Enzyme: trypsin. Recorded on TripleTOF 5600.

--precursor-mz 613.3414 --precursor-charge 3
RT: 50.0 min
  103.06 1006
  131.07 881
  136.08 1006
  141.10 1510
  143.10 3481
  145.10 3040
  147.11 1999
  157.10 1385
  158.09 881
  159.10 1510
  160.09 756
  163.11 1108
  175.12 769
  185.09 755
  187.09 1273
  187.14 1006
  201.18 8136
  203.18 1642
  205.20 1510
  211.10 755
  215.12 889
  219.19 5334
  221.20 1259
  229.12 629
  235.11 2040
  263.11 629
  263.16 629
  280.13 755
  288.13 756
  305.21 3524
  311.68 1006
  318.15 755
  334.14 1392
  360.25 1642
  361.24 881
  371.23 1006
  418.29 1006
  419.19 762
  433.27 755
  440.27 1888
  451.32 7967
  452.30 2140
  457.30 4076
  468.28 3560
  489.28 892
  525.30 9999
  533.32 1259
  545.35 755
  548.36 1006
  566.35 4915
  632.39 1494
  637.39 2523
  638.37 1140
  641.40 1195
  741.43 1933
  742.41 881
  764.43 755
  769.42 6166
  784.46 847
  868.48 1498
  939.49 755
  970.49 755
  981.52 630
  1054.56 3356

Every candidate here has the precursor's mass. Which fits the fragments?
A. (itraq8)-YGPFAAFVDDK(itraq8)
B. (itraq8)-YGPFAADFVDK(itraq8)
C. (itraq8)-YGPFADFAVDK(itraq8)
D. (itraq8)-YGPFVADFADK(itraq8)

D, which is (itraq8)-YGPFVADFADK(itraq8). The number of matched b and y ions is 5 for A, 5 for B, 5 for C and 9 for D.

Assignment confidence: highly likely
Assignments: 136.08 immonium Y, 334.14 int ADF, 451.32 y1, 468.28 b1, 525.30 b2, 566.35 y2, 637.39 y3, 741.43 a4, 769.42 b4, 784.46 y4, 868.48 b5, 1054.56 b7